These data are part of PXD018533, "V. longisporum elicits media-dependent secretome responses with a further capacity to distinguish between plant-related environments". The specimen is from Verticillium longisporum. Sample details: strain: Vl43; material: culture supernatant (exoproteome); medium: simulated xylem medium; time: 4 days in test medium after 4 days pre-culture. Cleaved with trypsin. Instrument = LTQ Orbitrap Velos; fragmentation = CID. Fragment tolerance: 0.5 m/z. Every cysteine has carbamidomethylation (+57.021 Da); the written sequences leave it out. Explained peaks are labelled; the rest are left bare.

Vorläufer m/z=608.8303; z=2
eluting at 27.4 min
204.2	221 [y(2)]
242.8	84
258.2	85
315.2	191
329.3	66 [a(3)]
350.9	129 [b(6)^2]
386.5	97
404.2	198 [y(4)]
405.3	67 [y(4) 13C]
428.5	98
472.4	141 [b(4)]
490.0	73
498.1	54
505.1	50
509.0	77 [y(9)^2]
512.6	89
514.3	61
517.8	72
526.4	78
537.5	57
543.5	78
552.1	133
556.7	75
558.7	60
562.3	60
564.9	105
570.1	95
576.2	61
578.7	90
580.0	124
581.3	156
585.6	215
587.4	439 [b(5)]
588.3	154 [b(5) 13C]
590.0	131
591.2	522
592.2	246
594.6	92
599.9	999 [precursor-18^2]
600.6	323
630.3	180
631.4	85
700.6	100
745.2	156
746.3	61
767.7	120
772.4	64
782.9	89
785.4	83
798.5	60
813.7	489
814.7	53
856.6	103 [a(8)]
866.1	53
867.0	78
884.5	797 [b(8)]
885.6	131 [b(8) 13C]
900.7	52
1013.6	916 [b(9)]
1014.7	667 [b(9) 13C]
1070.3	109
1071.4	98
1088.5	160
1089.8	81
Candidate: LSRDDLLAEGK (confidence 99%)
Mods: none; Molecular formula: C51H89N15O19; Monoisotopic mass: 1215.6459 Da; Precursor error: +0.1 ppm; Matched intensity: 47%; Bonds covered: 7 of 10